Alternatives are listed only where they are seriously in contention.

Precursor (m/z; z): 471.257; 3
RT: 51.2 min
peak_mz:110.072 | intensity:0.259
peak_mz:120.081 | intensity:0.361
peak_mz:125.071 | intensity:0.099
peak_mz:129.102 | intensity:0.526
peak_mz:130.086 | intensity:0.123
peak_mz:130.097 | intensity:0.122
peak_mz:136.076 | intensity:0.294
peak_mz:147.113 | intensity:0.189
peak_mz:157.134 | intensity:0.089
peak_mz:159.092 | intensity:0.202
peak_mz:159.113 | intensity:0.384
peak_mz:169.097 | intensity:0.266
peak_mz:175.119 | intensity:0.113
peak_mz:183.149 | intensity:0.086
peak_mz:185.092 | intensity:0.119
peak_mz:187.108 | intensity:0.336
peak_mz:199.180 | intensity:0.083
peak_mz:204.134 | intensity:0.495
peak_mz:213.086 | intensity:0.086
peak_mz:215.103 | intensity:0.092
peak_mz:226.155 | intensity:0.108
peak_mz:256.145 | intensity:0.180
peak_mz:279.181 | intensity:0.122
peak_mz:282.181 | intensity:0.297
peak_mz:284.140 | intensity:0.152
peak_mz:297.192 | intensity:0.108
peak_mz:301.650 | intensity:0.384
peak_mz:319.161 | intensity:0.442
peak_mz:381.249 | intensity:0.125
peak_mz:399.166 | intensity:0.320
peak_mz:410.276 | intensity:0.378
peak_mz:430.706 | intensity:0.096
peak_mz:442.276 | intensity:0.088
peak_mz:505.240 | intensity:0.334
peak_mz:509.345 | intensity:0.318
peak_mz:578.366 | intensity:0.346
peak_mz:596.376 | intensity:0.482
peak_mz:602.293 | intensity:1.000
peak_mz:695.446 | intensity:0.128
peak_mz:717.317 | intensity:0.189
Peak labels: 129.10 (y1-H2O) | 130.09 (y1-NH3) | 147.11 (y1) | 159.09 (immonium W) | 169.10 (int PA) | 185.09 (int DP-CO) | 187.11 (y2-NH3) | 204.13 (y2) | 213.09 (int DP) | 215.10 (int VD) | 226.16 (b2) | 256.15 (int PW-CO) | 279.18 (b3-H2O) | 282.18 (int PAI) | 284.14 (int PW) | 297.19 (b3) | 301.65 (y5 2+) | 319.16 (y3) | 381.25 (int PAIV) | 399.17 (int DPW) | 410.28 (b4) | 505.24 (y4) | 509.35 (b5) | 578.37 (b6-H2O) | 596.38 (b6) | 602.29 (y5) | 695.45 (b7) | 717.32 (y6)
Candidate: KPAIVSVDPWDGK
Confidence: 0.99
Competing matches: n/a
Modifications: none; Elemental formula: C65H102N16O19; Cleavages seen: 11 of 12; Protein: Protein disulfide-isomerase A6 homolog (CaBP1, Q9V438); Organism: Drosophila melanogaster; Precursor neutral mass: 1410.749 Da

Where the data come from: Sample species: Drosophila melanogaster. Protease for the digest: trypsin. How were the spectra acquired? On Q Exactive, using HCD.